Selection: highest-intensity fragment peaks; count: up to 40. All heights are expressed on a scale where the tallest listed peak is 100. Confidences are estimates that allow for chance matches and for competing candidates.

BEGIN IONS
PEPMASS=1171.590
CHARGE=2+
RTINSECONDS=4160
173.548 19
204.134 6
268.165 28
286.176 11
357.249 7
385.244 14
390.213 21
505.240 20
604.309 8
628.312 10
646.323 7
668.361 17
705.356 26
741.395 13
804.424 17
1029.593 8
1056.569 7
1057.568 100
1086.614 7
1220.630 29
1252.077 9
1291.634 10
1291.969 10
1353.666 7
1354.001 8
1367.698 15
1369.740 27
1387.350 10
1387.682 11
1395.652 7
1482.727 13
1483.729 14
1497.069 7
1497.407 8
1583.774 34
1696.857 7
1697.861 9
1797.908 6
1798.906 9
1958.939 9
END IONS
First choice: no peptide assigned

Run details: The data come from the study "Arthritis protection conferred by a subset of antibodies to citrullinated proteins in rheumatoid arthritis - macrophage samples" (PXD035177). This sample is of Mus musculus origin. Conditions of this sample: material: macrophage protein extract; treatment: LPS stimulation overnight; dose: 500 ng/ml LPS; extract: immunoprecipitation with biotinylated monoclonal antibody. For digestion, trypsin was used. Fragmentation: HCD; instrument: Orbitrap Fusion Lumos.